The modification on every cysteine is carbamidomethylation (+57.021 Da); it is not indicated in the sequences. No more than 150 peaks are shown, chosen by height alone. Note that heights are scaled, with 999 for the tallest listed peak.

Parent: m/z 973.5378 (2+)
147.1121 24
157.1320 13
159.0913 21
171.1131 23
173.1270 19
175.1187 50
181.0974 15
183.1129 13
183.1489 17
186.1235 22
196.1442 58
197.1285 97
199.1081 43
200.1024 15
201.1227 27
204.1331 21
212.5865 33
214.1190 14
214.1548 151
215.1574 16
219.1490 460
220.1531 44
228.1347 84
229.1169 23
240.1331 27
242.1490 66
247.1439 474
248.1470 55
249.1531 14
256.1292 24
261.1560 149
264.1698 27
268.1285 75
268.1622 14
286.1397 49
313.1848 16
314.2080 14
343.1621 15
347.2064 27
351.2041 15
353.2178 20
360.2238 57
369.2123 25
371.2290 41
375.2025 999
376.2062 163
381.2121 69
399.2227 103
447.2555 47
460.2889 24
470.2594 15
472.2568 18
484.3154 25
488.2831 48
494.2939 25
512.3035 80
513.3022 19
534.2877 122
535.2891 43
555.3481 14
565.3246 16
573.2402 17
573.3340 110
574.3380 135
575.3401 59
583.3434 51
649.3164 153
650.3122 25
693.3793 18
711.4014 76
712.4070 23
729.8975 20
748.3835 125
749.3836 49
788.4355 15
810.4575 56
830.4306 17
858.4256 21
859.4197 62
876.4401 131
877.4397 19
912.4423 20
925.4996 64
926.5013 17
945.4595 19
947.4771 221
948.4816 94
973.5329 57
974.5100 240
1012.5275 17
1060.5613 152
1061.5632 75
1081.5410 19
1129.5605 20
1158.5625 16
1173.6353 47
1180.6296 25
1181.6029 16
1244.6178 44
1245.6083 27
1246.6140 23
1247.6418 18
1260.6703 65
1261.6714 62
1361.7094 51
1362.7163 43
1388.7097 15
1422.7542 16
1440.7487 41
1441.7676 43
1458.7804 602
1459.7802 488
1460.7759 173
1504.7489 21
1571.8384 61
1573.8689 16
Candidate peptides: {"FVQIPTSLLAQVDSSVGGK": "99%"}
Chemical formula: C87H144N22O28 | Mass error: +4.6 ppm | Share of listed intensity explained: 78% | Observed mass: 1945.061 Da | Residues whose order the peaks leave open: F1-V2
Peaks accounted for: 147.1121 = y1 | 171.1131 = PT-CO internal | 173.1270 = SL-CO internal | 181.0974 = PT-H2O internal | 183.1129 = SL-H2O internal | 186.1235 = y2-H2O | 199.1081 = PT internal | 200.1024 = AQ internal | 201.1227 = SL internal | 204.1331 = y2 | 214.1190 = VGG internal | 214.1548 = QI-CO internal | 215.1574 = QI-CO internal 13C | 219.1490 = a2 | 220.1531 = a2 13C | 228.1347 = VQ internal | 242.1490 = QI internal | 247.1439 = b2 | 248.1470 = b2 13C | 249.1531 = b2 13C2 | 261.1560 = y3 | 268.1285 = PTS-H2O internal | 286.1397 = PTS internal | 313.1848 = LAQ internal | 314.2080 = SLL internal | 343.1621 = QVD internal | 347.2064 = a3 | 360.2238 = y4 | 375.2025 = b3 | 376.2062 = b3 13C | 399.2227 = IPTS internal | 447.2555 = y5 | 460.2889 = a4 | 488.2831 = b4 | 512.3035 = PTSLL internal | 513.3022 = PTSLL internal 13C | 534.2877 = y6 | 535.2891 = y6 13C | 583.3434 = PTSLLA internal | 649.3164 = y7 | 729.8975 = y15(2+) | 748.3835 = y8 | 749.3836 = y8 13C | 858.4256 = y9-H2O | 859.4197 = y9-NH3 | 876.4401 = y9 | 877.4397 = y9 13C | 947.4771 = y10 | 948.4816 = y10 13C | 973.5329 = parent(2+) | 1060.5613 = y11 | 1061.5632 = y11 13C | 1173.6353 = y12 | 1260.6703 = y13 | 1261.6714 = y13 13C | 1361.7094 = y14 | 1362.7163 = y14 13C | 1440.7487 = y15-H2O | 1441.7676 = y15-NH3 | 1458.7804 = y15 | 1459.7802 = y15 13C | 1460.7759 = y15 13C2 | 1571.8384 = y16

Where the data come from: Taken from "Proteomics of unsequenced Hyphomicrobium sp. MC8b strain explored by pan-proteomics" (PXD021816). The origin of the sample is Hyphomicrobium sp. MC8b. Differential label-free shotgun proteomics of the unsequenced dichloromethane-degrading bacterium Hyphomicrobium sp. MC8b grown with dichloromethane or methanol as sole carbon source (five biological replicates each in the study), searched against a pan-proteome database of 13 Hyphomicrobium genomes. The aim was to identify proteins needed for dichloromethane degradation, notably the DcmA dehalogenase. enzyme=trypsin. The mass spectrometer used for acquisition was Q Exactive HF.